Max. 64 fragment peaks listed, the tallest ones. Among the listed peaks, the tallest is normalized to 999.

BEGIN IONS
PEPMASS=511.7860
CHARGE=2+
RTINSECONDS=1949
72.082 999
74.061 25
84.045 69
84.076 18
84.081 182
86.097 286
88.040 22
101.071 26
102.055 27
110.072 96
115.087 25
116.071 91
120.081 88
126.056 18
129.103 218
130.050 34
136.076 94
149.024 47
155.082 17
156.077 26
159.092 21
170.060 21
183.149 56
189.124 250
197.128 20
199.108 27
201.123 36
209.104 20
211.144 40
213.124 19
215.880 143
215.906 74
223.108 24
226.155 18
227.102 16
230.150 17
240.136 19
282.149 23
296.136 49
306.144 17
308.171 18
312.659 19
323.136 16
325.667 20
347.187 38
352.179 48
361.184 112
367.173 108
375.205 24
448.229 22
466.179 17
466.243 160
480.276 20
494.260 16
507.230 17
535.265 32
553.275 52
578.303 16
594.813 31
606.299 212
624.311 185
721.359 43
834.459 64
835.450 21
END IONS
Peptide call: SAHAVSAPIVA
Estimated probability: 0.99
Mods: none; Monoisotopic mass: 1021.5556 Da; Backbone bonds with an ion: 7 of 10; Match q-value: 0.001; Neutral mass: 1021.557 Da
Assignments: imm(V) = 72.082, imm(L/I) = 86.097, imm(H) = 110.072, int(PI-28) = 183.149, y2 = 189.124, int(AH) = 209.104, int(PI) = 211.144, b3 = 296.136, int(HAV) = 308.171, b7^2+ = 312.659, b8-18^2+ = 352.179, b8^2+ = 361.184, b4 = 367.173, b5-18 = 448.229, b5 = 466.243, b6-18 = 535.265, b6 = 553.275, b7-18 = 606.299, b7 = 624.311, b8 = 721.359

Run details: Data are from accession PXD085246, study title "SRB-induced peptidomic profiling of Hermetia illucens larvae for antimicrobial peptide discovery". The specimen is from Hermetia illucens. Experimental condition: material: whole larvae; time: fifth-instar larvae, 24 h after challenge; treatment: untreated control; extract: 8 M urea lysate, ultrafiltration filtrate (peptides). Peptides analyzed as is, no protease digest. Peptides were fragmented with HCD and the spectra were recorded on Q Exactive HF-X.